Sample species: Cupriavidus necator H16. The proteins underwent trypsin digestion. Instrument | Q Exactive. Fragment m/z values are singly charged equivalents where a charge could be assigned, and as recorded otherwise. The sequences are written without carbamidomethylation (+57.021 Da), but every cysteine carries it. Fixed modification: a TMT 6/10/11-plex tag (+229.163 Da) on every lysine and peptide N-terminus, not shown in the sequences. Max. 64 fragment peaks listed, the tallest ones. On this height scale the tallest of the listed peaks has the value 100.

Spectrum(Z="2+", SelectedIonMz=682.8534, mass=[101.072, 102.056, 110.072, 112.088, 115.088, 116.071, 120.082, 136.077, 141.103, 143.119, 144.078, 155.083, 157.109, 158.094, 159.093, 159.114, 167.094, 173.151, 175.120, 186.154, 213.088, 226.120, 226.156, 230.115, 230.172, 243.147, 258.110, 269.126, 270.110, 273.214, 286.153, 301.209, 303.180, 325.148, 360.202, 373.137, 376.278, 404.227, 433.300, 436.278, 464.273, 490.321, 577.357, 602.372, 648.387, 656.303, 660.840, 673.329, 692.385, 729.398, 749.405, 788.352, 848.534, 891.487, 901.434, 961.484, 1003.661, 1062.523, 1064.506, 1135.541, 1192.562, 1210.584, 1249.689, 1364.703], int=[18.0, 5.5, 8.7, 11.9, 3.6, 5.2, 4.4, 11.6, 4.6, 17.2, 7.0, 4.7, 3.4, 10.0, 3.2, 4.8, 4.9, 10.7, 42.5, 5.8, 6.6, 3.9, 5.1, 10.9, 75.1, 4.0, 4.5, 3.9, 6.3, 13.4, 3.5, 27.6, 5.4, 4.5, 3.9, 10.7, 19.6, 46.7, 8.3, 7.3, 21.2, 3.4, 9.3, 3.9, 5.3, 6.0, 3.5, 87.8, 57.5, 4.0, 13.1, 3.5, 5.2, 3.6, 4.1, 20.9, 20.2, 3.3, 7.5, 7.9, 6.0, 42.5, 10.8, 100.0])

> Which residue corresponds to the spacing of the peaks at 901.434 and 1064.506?
The residue mass of tyrosine (Y) is 163.063, which matches the gap of 163.072.

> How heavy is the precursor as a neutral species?
Neutral mass = 2 × (m/z − 1.00728) = 1363.692 Da.

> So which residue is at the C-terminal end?
R, arginine.

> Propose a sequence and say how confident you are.
AYLDGPDTQR
Chance of being right: 99%

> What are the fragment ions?
175.12 -> y(1); 303.18 -> y(2); 404.23 -> y(3); 673.33 -> y(6); 788.35 -> y(7); 901.43 -> y(8); 1064.51 -> y(9); 301.21 -> b(1); 464.27 -> b(2); 577.36 -> b(3); 692.39 -> b(4); 749.41 -> b(5); 961.48 -> b(7); 157.11 -> y(1)-H2O; 158.09 -> y(1)-NH3; 286.15 -> y(2)-NH3; 656.30 -> y(6)-NH3; 273.21 -> a(1); 436.28 -> a(2); 1364.70 -> precursor; 155.08 -> internal GP; 213.09 -> internal PD; 230.12 -> internal TQ; 270.11 -> internal DGP; 101.07 -> Imm-Q; 112.09 -> Imm-R-NH3; 136.08 -> Imm-Y; 230.17 -> cleaved tag

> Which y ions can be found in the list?
y1, y2, y3, y6, y7, y8 and y9.

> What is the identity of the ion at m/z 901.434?
The m/z 901.434 peak is y(8), meaning the last 8 residues (LDGPDTQR), charge 1+.

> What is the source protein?
peptidoglycan glycosyltransferase (H16_B2507, Q0JY85), residues 235 to 244.